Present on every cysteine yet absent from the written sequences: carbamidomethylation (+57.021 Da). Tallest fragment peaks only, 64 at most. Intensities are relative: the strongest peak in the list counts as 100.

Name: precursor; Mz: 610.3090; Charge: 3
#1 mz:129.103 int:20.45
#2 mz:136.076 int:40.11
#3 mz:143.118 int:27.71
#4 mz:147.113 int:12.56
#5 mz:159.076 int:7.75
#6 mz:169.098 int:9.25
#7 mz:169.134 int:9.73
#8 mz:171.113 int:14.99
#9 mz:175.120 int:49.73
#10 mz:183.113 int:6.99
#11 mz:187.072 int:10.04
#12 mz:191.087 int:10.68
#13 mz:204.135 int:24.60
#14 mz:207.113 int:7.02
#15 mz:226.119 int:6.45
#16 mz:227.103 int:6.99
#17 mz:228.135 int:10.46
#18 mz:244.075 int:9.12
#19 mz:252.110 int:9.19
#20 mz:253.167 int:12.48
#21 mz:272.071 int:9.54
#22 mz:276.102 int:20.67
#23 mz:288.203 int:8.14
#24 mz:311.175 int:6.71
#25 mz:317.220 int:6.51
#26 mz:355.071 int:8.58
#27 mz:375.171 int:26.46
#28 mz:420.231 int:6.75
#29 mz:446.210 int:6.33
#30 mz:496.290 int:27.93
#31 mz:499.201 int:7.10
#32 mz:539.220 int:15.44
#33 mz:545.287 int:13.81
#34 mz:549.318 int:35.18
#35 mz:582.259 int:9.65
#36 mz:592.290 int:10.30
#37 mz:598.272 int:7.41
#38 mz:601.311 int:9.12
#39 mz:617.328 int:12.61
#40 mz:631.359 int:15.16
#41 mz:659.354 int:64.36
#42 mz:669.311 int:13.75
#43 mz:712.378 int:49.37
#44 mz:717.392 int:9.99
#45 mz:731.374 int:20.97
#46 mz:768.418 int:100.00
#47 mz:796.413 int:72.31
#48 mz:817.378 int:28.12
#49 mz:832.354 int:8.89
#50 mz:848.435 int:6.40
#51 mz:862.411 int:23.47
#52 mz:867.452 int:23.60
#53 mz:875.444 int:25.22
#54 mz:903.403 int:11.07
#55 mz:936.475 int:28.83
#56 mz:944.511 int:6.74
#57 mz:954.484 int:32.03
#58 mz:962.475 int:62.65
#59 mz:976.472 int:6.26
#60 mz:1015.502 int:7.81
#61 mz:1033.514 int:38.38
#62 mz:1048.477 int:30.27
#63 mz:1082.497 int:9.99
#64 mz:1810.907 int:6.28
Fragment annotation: 136.076 immonium Y | 159.076 int AS | 175.120 y1+ | 227.103 int PE | 253.167 b2-NH3+ | 496.290 b4+ | 549.318 y5+ | 631.359 a5+ | 659.354 b5+ | 712.378 y6+ | 768.418 a6+ | 796.413 b6+ | 867.452 b7+ | 875.444 y7+ | 936.475 b8-H2O+ | 954.484 b8+ | 962.475 y8+ | 1015.502 y9-H2O+ | 1033.514 y9+
Best match: LRPEYHASYYGAFVR
Match confidence: near certain
Calculated mass: 1827.9057 Da; Mass error: -0.3 ppm; Bonds covered: 8 of 14; Measured neutral mass: 1827.905 Da; Residues the ladder does not order: L1-E4, G11-V14

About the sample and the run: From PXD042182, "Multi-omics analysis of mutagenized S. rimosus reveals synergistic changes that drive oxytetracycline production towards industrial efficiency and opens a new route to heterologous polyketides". The sample was sourced from Streptomyces rimosus subsp. rimosus. Glass-bead lysis in ammonium bicarbonate, trifluoroethanol, DTT/iodoacetamide, trypsin digestion, SepPak cleanup; nanoLC C18 67 min gradient on Q Exactive Plus, data-dependent top 10 HCD; MaxQuant label-free quantification. Experimental condition: material: cells. Proteins were cut into peptides with trypsin. Note that fragments of known charge are reported as if singly charged.